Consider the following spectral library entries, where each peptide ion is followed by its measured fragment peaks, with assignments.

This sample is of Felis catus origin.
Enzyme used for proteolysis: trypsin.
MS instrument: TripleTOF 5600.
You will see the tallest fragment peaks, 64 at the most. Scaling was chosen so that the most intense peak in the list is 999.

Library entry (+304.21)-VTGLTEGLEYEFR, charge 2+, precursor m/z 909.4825
136.072;96 | 143.099;106 | 147.109;106 | 149.113;107 | 175.117;154 [y1] | 201.182;318 | 203.182;179 | 205.187;163 | 219.194;173 | 221.191;99 |
223.202;106 | 227.100;99 | 298.141;134 | 305.205;156 | 322.185;311 [y2] | 376.292;192 [a1] | 404.280;921 [b1] | 418.293;174 | 451.327;154 | 505.321;125 [b2] |
550.385;240 | 562.344;221 [b3] | 615.296;106 | 667.348;178 | 675.426;183 [b4] | 724.393;188 | 734.499;106 | 743.339;176 [y5] | 850.487;118 | 871.467;106 |
892.505;96 | 896.465;183 | 905.528;134 [b6] | 913.432;240 [y7] | 914.457;255 | 920.505;183 | 920.530;128 | 960.598;144 | 960.629;173 | 1009.557;118 |
1033.600;307 | 1043.521;192 | 1061.643;153 | 1143.535;154 [y9] | 1144.574;115 | 1145.553;115 | 1204.676;231 [b9] | 1230.652;140 | 1256.601;236 [y10] | 1274.743;96 |
1313.701;163 | 1314.630;97 | 1314.660;406 | 1371.661;135 | 1397.720;111 | 1414.701;154 [y12] | 1415.646;533 | 1415.675;427 | 1415.703;999 | 1415.737;350 |
1415.759;224 | 1497.814;183 | 1498.791;106 | 1800.943;226
Reliability: 99%

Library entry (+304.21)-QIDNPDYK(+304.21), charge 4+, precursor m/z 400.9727
101.027;96 | 110.072;268 | 129.102;72 | 130.094;64 | 136.077;472 [Imm-Y] | 141.095;218 | 143.100;131 | 143.114;74 | 145.105;104 | 145.117;64 |
147.111;153 | 149.119;64 | 157.095;106 | 158.079;270 | 158.091;88 | 159.107;259 | 160.089;340 | 161.115;137 | 162.099;227 | 163.098;551 |
185.092;96 | 185.124;64 | 188.157;104 | 190.152;72 | 201.183;333 | 203.185;372 | 205.145;74 | 205.193;152 | 213.089;207 | 219.192;234 |
221.197;154 | 223.206;77 | 224.132;69 | 229.120;112 | 251.159;64 | 293.088;66 | 304.227;103 | 305.211;204 | 305.212;999 [whole tag] | 310.105;64 |
321.194;104 | 321.211;120 | 322.238;120 | 323.223;64 | 330.146;65 | 375.222;64 | 376.244;169 | 433.246;72 | 433.272;673 [b1] | 434.265;128 |
451.297;64 | 451.318;429 [y1] | 510.352;88 | 546.341;88 | 554.270;65 | 564.406;80 | 597.377;80 | 614.374;193 [y2] | 614.395;104 | 625.391;147 |
658.412;112 | 661.386;209 [b3] | 758.397;80 [b4-NH3] | 775.421;120 [b4]
Reliability: 99%

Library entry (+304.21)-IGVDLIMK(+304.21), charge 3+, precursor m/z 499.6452
104.056;46 | 129.105;70 | 130.089;20 | 136.079;52 | 139.089;53 | 141.096;47 | 143.107;115 | 145.107;100 | 147.113;43 | 149.118;46 |
153.112;23 | 157.099;63 | 159.107;21 | 163.113;19 | 169.135;30 | 201.125;32 | 201.185;221 | 203.186;111 | 205.192;104 | 211.111;27 |
213.117;22 | 215.104;16 | 215.123;52 | 217.139;29 | 219.197;140 | 221.196;59 | 223.204;59 | 229.122;24 | 233.133;28 | 272.126;57 |
304.224;32 | 305.212;137 [whole tag] | 364.171;18 | 390.297;54 [a1] | 417.295;27 | 418.296;354 [b1] | 450.315;18 | 451.316;379 [y1] | 467.215;20 | 469.211;16 |
471.228;40 | 475.315;233 [b2] | 522.354;24 | 546.390;40 [a3] | 567.299;72 | 574.351;14 | 574.383;100 [b3] | 581.345;19 | 582.354;418 [y2] | 583.376;20 |
680.374;20 | 688.384;27 | 688.412;45 | 689.409;999 [b4] | 690.437;23 | 695.412;24 | 695.441;46 [y3] | 774.461;21 | 774.487;41 | 774.506;31 |
802.489;252 [b5] | 803.474;32 | 803.505;30 | 915.572;27 [b6]
Reliability: 99%

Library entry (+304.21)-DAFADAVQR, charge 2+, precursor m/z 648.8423
110.074;69 | 143.100;68 | 147.111;72 | 157.098;120 | 158.083;129 | 159.096;77 | 160.089;107 | 161.113;68 | 162.096;228 | 170.119;94 |
171.076;116 | 175.119;405 [y1] | 201.183;156 | 203.183;103 | 205.190;86 | 219.190;120 | 227.104;68 | 256.159;83 | 286.147;92 [y2-NH3] | 392.233;77 |
405.273;68 | 418.290;70 | 420.245;276 | 473.282;314 [y4] | 491.274;117 [b2] | 511.293;66 | 526.298;98 | 611.313;103 | 630.322;169 | 638.345;82 [b3] |
646.406;81 | 656.301;65 | 698.351;107 | 726.326;136 | 733.336;71 | 733.363;64 | 734.372;136 | 824.407;116 [b5] | 824.451;90 | 861.457;65 |
862.435;115 | 877.422;167 | 877.463;190 | 895.401;91 | 906.454;64 | 907.491;70 | 930.474;85 | 976.474;66 | 992.447;69 | 992.475;237 |
992.500;163 | 993.449;90 | 994.480;268 | 994.511;233 [b7] | 1077.507;102 | 1136.545;76 | 1149.574;154 | 1150.616;90 | 1151.594;128 | 1154.576;107 |
1154.609;69 | 1232.694;128 | 1280.660;85 | 1296.677;999 [precursor]
Reliability: 99%